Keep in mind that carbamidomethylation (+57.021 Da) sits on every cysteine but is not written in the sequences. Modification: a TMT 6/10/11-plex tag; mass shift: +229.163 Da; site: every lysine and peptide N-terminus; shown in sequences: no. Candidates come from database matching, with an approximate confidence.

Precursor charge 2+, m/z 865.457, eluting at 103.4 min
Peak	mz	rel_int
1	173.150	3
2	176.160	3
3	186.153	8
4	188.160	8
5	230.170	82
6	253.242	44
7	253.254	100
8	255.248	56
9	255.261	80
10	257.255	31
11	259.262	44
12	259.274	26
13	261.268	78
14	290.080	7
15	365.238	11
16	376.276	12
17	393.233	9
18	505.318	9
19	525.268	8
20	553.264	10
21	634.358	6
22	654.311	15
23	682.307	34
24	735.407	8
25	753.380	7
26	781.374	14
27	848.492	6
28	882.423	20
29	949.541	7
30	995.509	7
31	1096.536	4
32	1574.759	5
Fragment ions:
y1+ +K	376.276
y2+ +E	505.318
y3+ +E	634.358
y4+ +T	735.407
y5+ +L	848.492
y6+ +T	949.541
b1+ +Y	393.233
b2+ +C	553.264
b3+ +E	682.307
b4+ +V	781.374
b5+ +T	882.423
b6+ +L	995.509
a1+	365.238
a2+	525.268
a3+	654.311
a4+	753.380
intact tag	230.170
Sequence: YCEVTLTEEK
ID confidence: 99%
Modifications: only the fixed ones
Calculated monoisotopic mass: 1728.9010 Da
Matched intensity: 35%
Bond coverage: 9 of 9
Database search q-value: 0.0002
Protein's organism: Mytilus galloprovincialis
Residues the ladder does not order: none

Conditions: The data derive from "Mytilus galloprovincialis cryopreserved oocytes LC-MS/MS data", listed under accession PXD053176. The analysed material came from Mytilus galloprovincialis. Sample details: material: oocytes; multiplexed conditions: seawater control, DMSO 1.5 M, ethylene glycol 1.5 M, each cryoprotectant with flash freezing or monitored slow freezing; fraction: 3. Protease: trypsin. Which instrument? LTQ Orbitrap Elite.